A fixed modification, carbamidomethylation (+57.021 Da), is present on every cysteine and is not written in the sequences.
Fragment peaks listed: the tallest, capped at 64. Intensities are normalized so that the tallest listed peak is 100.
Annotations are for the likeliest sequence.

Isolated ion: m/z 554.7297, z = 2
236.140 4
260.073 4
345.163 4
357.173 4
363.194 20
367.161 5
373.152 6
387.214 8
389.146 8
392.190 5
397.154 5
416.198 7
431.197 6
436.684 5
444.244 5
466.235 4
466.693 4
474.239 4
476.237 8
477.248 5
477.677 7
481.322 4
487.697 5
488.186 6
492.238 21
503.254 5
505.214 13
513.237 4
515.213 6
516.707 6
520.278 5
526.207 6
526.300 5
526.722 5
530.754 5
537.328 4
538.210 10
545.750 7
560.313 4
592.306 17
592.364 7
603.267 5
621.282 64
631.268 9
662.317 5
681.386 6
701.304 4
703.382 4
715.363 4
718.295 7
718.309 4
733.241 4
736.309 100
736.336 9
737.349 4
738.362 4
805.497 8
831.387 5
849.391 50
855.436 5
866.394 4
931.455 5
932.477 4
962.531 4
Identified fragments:
363.194 → y3
373.152 → b3
389.146 → internal CLD
416.198 → y7-H2O^2+
492.238 → y4
505.214 → y8^2+
603.267 → y5-H2O
621.282 → y5
718.295 → y6-H2O
736.309 → y6
831.387 → y7-H2O
849.391 → y7
Assignment: [Acetyl]-GCLDEETSR
P(correct): 85%
Mods: acetylation on the N-terminus
Theoretical neutral mass: 1107.4503 Da
Mass error: -4.9 ppm
Share of listed intensity explained: 52%
Bond coverage: 6 of 8
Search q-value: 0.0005
Residues the ladder does not order: T7-R9

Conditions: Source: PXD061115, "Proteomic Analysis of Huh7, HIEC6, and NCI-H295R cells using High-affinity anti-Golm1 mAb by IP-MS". The sample derives from Homo sapiens. Recorded for this sample: strain: HIEC-6; treatment: control IgG pull-down; extract: immunoprecipitation. Digest: trypsin. Acquired on Bruker Daltonics timsTOF series.